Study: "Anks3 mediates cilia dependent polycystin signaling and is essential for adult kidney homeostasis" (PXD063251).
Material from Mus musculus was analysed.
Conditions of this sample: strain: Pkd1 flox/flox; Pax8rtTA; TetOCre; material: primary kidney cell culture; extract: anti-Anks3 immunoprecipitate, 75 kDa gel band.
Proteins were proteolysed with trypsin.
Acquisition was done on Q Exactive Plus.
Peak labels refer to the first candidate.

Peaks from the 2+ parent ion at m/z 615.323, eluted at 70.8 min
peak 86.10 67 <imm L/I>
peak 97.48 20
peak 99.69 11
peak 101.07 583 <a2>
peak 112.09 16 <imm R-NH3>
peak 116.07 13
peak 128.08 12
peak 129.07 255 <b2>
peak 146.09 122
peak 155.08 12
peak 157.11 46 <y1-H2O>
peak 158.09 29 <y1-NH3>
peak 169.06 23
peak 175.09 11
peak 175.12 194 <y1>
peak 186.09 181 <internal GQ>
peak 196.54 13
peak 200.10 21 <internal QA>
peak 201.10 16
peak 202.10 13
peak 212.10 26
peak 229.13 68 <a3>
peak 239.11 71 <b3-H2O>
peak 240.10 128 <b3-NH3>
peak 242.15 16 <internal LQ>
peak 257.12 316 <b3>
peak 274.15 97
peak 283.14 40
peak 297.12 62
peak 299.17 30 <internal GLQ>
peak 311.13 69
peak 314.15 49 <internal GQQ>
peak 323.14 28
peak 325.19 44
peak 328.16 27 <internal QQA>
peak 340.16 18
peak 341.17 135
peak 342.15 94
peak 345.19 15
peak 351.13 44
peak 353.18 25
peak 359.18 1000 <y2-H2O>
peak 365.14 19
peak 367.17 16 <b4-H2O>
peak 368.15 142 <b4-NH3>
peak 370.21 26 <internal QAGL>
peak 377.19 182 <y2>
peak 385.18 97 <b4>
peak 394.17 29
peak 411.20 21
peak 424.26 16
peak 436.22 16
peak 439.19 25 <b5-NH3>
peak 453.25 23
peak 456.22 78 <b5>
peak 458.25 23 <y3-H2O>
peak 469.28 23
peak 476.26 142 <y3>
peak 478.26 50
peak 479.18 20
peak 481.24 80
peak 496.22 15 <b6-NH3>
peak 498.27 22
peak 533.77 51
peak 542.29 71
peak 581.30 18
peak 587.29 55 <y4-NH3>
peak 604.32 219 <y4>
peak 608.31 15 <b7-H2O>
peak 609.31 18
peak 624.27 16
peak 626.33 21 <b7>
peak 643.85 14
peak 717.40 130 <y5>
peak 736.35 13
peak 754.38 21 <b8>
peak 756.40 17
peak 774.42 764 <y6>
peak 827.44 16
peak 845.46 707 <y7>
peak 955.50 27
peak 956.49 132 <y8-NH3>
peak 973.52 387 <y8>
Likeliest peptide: AGQQAGLQVW[Oxidation]R
P(correct): 90%
Molecular formula: C53H84N18O16 | Theoretical neutral mass: 1228.6313 Da | Explained intensity: 80% | Backbone bonds with an ion: 9 of 10 | Protein: Scinderin (Scin, Q60604) | Residues: 13-23 | Precursor neutral mass: 1228.631 Da | Order not shown by the fragments: A1-G2